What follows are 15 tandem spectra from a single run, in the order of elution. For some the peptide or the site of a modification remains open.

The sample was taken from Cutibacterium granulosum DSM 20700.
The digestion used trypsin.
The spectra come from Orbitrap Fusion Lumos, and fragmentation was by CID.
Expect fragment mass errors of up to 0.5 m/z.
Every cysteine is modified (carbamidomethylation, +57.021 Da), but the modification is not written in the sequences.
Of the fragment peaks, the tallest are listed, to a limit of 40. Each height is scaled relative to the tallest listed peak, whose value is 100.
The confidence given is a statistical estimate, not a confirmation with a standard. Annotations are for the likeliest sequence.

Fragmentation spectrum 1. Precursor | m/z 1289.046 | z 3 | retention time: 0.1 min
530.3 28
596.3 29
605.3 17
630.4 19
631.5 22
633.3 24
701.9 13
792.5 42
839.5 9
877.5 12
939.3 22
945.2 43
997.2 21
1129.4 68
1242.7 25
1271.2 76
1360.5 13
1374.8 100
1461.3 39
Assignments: no assignments
Putative peptide: unknown
Precursor neutral mass: 3864.116 Da

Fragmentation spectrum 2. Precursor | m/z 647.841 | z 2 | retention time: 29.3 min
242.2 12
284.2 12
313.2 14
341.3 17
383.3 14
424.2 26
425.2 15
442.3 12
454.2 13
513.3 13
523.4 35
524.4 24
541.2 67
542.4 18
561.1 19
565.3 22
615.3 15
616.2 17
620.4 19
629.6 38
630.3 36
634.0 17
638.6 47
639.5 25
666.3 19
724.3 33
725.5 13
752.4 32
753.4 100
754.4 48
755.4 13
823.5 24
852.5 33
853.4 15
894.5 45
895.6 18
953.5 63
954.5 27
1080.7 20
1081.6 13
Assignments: 284.2 is b3-H2O+; 383.3 is b4-H2O+; 454.2 is b5-H2O+; 541.2 is y9++; 638.6 is precursor-H2O++; 724.3 is y5+; 725.5 is y5+ isotope; 823.5 is y6+; 894.5 is y7+; 895.6 is y7+ isotope; 1080.7 is y9+; 1081.6 is y9+ isotope
Putative peptide: TLSVAVYNHYK (prob. 0.75)
Precursor neutral mass: 1293.667 Da

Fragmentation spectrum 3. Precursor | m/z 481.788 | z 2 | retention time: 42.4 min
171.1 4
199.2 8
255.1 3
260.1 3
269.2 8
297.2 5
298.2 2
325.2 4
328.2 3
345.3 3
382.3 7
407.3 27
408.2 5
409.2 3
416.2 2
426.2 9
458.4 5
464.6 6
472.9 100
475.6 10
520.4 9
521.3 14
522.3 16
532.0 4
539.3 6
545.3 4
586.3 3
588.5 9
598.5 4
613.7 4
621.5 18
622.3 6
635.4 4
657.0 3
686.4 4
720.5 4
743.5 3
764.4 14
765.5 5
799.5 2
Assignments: 260.1 is y2+; 325.2 is b3-NH3+; 407.3 is y3+; 408.2 is y3+ isotope; 426.2 is b4-NH3+; 472.9 is precursor-H2O++; 520.4 is y4+; 539.3 is b5-NH3+; 621.5 is y5+; 686.4 is b6-NH3+; 720.5 is y6+; 799.5 is b7-NH3+
Putative peptide: QNVTIFLK (prob. 0.95)
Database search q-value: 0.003
Precursor neutral mass: 961.561 Da

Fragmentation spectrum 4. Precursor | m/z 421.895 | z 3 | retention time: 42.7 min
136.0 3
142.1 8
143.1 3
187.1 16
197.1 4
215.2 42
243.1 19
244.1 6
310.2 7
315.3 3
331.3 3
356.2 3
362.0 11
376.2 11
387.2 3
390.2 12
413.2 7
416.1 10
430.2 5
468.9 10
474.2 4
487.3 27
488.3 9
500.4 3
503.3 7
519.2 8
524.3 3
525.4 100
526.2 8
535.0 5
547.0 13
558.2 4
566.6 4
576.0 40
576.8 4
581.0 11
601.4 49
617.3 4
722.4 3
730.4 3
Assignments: 187.1 is a2+; 197.1 is b2-H2O+; 215.2 is b2+; 310.2 is b3-H2O+; 331.3 is y2+; 362.0 is y5++; 416.1 is precursor-H2O+++; 468.9 is y7++; 524.3 is b5-H2O+; 525.4 is y8++; 558.2 is y4-NH3+; 576.0 is y9++; 722.4 is y5+
Putative peptide: ITLVDFEDRR (prob. 0.85)
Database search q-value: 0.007
Precursor neutral mass: 1262.663 Da

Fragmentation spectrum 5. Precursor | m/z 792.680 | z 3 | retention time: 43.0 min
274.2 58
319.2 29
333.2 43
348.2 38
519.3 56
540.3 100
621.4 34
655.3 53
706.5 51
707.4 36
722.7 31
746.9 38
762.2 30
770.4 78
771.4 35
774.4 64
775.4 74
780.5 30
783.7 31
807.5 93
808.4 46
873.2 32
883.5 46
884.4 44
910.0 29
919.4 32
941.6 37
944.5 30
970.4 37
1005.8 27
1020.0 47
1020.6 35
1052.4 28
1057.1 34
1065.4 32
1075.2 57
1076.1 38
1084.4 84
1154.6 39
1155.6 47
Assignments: no assignments
Putative peptide: unidentified
Precursor neutral mass: 2375.018 Da

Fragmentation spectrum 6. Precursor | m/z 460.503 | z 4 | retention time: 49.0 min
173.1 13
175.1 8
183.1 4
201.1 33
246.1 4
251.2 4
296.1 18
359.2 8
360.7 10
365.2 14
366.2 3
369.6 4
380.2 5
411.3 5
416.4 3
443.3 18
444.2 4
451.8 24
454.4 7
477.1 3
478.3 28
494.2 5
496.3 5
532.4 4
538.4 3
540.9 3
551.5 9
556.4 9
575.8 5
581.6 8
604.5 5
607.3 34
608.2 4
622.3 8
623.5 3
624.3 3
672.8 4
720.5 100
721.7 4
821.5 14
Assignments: no assignments
Putative peptide: not identified
Precursor neutral mass: 1837.983 Da

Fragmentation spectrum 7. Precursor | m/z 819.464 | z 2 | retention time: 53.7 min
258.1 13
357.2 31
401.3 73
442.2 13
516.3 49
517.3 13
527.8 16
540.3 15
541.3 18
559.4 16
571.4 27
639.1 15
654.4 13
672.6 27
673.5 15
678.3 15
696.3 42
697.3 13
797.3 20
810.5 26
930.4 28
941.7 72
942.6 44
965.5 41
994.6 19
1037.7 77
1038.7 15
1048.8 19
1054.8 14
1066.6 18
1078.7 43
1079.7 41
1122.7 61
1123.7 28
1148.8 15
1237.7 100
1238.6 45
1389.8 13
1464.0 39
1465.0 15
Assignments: 357.2 is b3+; 401.3 is y3+; 516.3 is y4+; 517.3 is y4+ isotope; 527.8 is y9++; 810.5 is precursor-H2O++; 1054.8 is y9+; 1122.7 is b10+; 1123.7 is b10+ isotope; 1237.7 is b11+; 1238.6 is b11+ isotope; 1464.0 is b13+; 1465.0 is b13+ isotope
Putative peptide: VAWVQPGIRDDLLR (prob. 0.70); alternatively TSGDVVHGLVTPLLTK selected as M+1 (prob. 0.05)
Precursor neutral mass: 1636.913 Da

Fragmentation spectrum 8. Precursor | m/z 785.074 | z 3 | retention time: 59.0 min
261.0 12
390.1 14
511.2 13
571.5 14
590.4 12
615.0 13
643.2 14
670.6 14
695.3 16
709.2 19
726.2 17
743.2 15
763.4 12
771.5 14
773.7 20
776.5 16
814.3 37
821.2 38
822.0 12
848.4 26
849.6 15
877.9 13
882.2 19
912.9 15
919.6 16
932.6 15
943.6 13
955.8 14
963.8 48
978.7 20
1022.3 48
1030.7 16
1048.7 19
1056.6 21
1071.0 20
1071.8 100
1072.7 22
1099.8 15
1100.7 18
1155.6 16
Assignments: 511.2 is b5-H2O+; 571.5 is y10++; 695.3 is b7-H2O+; 821.2 is y15++; 848.4 is y8+; 849.6 is y8+ isotope; 877.9 is y16++; 912.9 is y17++; 943.6 is b18-H2O++; 963.8 is y18++; 1056.6 is y19++
Putative peptide: GPSWTALAEAIDRHPSTLTAMK (prob. 0.90)
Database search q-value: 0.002
Precursor neutral mass: 2352.200 Da

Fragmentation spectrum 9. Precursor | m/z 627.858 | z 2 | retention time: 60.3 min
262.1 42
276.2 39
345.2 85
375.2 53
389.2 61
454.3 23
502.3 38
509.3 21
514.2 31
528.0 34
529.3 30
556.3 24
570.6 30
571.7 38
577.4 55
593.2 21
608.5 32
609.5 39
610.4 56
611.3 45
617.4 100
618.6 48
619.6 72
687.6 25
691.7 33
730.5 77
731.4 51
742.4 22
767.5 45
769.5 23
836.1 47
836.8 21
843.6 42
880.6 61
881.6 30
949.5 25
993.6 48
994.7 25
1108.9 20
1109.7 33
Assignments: no assignments
Putative peptide: no peptide assigned
Precursor neutral mass: 1253.701 Da

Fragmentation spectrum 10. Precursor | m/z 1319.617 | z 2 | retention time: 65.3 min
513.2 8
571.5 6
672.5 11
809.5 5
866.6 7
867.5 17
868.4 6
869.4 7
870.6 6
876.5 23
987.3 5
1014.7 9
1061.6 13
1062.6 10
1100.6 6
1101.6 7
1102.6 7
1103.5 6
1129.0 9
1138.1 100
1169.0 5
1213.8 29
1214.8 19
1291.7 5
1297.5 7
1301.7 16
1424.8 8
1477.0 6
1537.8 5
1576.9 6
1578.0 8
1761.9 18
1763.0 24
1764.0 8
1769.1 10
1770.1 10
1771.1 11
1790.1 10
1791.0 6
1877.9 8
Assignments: no assignments
Putative peptide: no peptide assigned
Precursor neutral mass: 2637.219 Da

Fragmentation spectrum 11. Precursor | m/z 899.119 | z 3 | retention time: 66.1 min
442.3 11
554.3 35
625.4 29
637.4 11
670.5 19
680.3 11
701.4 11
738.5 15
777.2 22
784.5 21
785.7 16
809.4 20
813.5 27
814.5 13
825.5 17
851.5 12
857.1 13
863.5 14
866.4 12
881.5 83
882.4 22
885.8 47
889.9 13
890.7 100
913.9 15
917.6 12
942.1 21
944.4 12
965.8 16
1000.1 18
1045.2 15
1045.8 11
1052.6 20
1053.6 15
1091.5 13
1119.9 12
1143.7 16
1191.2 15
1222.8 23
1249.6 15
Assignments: 554.3 is y5+; 625.4 is y6+; 670.5 is a7+; 738.5 is y7+; 777.2 is y15++; 813.5 is b8+; 814.5 is b8+ isotope; 851.5 is y8+; 857.1 is y16++; 866.4 is b17++; 885.8 is y17++; 942.1 is y18++; 1143.7 is b11+
Putative peptide: TPVDTALDLGCGCGVQSLLLAGHANR (prob. 0.90)
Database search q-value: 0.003
Precursor neutral mass: 2694.335 Da

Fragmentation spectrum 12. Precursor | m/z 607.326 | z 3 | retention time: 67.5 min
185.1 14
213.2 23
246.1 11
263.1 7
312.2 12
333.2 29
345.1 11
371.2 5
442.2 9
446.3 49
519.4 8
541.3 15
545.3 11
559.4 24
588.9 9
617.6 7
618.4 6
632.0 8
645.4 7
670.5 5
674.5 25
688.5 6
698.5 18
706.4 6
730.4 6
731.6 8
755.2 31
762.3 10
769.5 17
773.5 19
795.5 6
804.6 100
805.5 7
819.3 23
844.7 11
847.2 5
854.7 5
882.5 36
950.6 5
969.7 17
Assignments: 185.1 is a2+; 213.2 is b2+; 312.2 is y2+ or b3+; 559.4 is b10++; 698.5 is y11++; 755.2 is y12++ or b13++; 795.5 is y13-H2O++; 804.6 is y13++
Putative peptide: VLVLTTFDIDEYVHR (prob. 0.55)
Precursor neutral mass: 1818.956 Da

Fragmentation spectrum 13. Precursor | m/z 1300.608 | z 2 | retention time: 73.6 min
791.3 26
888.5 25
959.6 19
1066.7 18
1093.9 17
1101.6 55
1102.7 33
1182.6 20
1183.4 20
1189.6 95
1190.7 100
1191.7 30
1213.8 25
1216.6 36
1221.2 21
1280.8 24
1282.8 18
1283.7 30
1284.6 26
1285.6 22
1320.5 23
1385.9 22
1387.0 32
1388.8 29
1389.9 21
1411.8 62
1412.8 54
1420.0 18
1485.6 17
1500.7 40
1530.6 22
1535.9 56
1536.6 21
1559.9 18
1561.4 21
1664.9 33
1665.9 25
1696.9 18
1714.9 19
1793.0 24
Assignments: no assignments
Putative peptide: not identified
Precursor neutral mass: 2599.201 Da

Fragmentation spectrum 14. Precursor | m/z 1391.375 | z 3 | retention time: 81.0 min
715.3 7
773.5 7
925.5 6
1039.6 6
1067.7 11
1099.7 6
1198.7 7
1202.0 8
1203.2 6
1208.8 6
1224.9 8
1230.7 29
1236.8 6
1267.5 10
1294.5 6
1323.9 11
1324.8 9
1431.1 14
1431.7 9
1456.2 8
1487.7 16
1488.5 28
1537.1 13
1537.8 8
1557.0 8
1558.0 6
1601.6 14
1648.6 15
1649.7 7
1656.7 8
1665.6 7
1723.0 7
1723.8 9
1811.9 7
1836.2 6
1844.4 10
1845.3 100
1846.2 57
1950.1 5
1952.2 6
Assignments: no assignments
Putative peptide: no peptide assigned
Precursor neutral mass: 4171.103 Da

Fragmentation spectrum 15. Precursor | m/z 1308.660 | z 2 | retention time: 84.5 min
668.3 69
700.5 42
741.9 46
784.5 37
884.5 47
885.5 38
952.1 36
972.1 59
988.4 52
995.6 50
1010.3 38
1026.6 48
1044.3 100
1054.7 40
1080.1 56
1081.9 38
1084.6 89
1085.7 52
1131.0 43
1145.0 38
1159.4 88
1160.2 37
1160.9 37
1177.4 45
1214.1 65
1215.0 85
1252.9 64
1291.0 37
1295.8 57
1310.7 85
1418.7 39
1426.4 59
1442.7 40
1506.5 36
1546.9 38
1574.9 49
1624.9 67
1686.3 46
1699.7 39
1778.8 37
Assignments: no assignments
Putative peptide: no confident match
Precursor neutral mass: 2615.305 Da